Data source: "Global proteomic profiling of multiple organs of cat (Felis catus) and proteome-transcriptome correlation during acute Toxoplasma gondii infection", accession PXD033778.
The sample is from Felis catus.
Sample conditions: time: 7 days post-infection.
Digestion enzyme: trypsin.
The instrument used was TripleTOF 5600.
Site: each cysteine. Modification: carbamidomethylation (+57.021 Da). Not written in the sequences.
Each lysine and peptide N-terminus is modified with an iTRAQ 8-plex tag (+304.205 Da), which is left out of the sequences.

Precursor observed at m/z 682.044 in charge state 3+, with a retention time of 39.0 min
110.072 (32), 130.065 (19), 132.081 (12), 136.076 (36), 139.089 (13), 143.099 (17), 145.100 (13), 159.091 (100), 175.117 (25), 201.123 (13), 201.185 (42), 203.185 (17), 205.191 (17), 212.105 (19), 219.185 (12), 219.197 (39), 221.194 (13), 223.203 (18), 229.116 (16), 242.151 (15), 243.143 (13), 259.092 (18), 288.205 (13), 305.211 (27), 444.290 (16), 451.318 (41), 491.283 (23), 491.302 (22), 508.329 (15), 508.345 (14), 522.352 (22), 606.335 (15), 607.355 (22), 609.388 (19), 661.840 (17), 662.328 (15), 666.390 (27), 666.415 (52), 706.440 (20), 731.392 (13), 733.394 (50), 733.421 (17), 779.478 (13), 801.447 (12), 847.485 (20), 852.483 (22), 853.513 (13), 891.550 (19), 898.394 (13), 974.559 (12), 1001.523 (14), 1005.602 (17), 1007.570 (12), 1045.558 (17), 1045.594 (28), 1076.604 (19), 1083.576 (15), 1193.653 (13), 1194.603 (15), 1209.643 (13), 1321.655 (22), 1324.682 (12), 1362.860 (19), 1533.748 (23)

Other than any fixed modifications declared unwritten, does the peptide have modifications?
No modification to report.

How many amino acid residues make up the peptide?
Its length is 12 residues.

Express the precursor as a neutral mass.
Mass (neutral) 2043.110 Da, computed as (m/z − 1.00728) × 3.

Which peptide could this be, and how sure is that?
{"WNQLQAFWGTGK": "almost certain, 99%"}

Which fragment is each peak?
m/z 159.091: imm. W
m/z 305.211: whole tag
m/z 451.318: y1
m/z 491.283: b1
m/z 508.345: y2
m/z 609.388: y3
m/z 666.415: y4
m/z 733.394: b3
m/z 852.483: y5
m/z 1045.558: b6

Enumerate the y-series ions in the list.
y1, y2, y3, y4 and y5.

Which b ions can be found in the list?
b1, b3 and b6.